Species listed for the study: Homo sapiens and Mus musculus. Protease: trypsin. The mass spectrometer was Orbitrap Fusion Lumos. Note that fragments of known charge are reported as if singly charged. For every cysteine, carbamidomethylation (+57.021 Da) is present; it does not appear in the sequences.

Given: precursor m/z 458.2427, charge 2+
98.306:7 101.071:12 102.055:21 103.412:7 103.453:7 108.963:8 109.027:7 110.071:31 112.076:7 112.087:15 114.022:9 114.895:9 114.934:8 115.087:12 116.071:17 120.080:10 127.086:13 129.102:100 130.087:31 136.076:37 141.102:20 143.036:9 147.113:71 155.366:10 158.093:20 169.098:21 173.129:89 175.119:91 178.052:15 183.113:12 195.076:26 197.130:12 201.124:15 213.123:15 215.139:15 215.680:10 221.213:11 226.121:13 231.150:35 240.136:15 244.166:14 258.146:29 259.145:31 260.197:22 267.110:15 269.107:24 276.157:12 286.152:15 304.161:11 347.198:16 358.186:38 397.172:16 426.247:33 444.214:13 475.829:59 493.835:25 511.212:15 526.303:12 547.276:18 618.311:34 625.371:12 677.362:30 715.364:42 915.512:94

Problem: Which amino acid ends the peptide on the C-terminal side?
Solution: K, that is, lysine.

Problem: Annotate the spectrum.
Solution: 129.10 y1-H2O; 173.13 a2; 147.11 y1; 715.36 y7; 358.19 y7^2+; 618.31 y6; 130.09 y1-NH3; 258.15 y2-H2O; 102.06 imm(E); 547.28 y5; 347.20 y3; 201.12 b2; 240.14 internal PAA; 183.11 b2-H2O; 276.16 y2

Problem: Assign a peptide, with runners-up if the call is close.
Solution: SLPAAEAEK (confidence 0.99)

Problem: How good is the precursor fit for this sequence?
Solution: The deviation from the calculated m/z of 458.2427 is -0.1 ppm.

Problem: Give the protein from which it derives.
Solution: Kinetochore-associated protein 1 (Kntc1, Q8C3Y4, Mus musculus), residues 917 to 925.

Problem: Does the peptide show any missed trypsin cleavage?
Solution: Missed cleavages: none.